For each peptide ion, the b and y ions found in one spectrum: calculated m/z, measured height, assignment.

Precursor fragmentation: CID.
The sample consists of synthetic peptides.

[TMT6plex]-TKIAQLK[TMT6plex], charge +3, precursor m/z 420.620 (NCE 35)
230.16[10] b2²⁺,
245.18[2] y2²⁺,
286.70[20] b3²⁺,
309.21[42] y3²⁺,
322.22[53] b4²⁺,
331.22[3] b1,
344.73[43] y4²⁺,
376.28[100] y1,
386.25[84] b5²⁺,
401.27[38] y5²⁺,
442.79[70] b6²⁺,
459.31[35] b2,
465.32[4] y6²⁺,
489.36[97] y2,
572.40[59] b3,
617.42[66] y3,
643.43[28] b4,
688.46[4] y4,
771.49[1] b5

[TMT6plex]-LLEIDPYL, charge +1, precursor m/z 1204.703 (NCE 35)
343.25[3] b1,
456.34[8] b2,
585.38[24] b3,
698.46[14] b4,
813.49[100] b5,
910.54[1] b6,
1073.61[3] b7

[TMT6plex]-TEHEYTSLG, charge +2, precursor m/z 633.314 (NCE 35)
363.68[22] b4²⁺,
377.20[5] y4,
445.22[56] b5²⁺,
460.26[7] b2,
495.74[80] b6²⁺,
539.26[100] b7²⁺,
595.80[24] b8²⁺,
597.32[20] b3,
726.36[24] b4,
806.37[2] y7,
889.43[29] b5,
990.47[10] b6,
1077.51[2] b7

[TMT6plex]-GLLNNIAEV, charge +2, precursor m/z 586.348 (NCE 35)
247.13[15] y2,
318.17[24] y3,
400.28[12] b2,
431.25[12] y4,
513.36[18] b3,
545.29[6] y5,
627.40[6] b4,
659.34[6] y6,
741.45[18] b5,
772.42[9] y7,
854.53[100] b6,
925.57[70] b7,
1054.61[15] b8

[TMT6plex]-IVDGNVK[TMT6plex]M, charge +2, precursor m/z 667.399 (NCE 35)
343.25[25] b1,
442.32[15] b2,
507.32[15] y2,
557.35[100] b3,
592.87[31] b7²⁺,
606.38[5] y3,
614.37[3] b4,
720.43[3] y4,
728.41[8] b5,
777.45[98] y5,
827.48[9] b6,
892.48[25] y6,
991.54[42] y7